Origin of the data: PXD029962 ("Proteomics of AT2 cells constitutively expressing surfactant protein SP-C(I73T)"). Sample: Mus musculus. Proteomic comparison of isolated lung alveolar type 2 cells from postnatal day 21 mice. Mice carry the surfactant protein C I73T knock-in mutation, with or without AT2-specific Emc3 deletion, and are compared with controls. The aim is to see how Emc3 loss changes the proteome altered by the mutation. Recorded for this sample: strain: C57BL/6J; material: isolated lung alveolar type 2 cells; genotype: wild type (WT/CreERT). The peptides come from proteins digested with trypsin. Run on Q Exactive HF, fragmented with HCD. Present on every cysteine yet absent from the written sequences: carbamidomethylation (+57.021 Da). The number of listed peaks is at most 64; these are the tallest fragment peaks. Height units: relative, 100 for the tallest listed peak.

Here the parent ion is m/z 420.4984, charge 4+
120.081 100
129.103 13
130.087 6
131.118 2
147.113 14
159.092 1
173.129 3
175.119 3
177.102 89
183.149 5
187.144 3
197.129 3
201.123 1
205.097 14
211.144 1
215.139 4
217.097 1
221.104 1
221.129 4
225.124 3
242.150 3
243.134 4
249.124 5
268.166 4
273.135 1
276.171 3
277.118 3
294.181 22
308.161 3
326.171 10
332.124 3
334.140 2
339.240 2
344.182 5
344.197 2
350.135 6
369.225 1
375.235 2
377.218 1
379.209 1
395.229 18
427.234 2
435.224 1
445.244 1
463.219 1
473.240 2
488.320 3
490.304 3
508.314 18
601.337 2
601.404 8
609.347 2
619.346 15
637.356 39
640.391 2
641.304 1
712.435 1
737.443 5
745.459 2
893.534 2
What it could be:
1. FSDLIPIGVPHRVTK (0.90)
Mods: none
Chemical formula: C78H127N21O20
Monoisotopic mass: 1677.9566 Da
Mass error: +4.7 ppm
Bonds covered: 6 of 14
Organism: Mus musculus
Stretches of unproven order: F1-D3, I5-I7, G8-V9, H11-T14
Annotated peaks: 120.081 = imm(F), 129.103 = y1-H2O, 130.087 = y1-NH3, 147.113 = y1, 217.097 = b2-H2O, 268.166 = internal PIG, 332.124 = b3-H2O, 350.135 = b3, 369.225 = y6 2+, 435.224 = a4, 463.219 = b4, 640.391 = y5, 737.443 = y6, 893.534 = y8
Likely co-fragmented peptide: GFELTFK (2+), giving 205.097 = b2, 294.181 = y2, 334.140 = b3, 395.229 = y3, 508.314 = y4, 637.356 = y5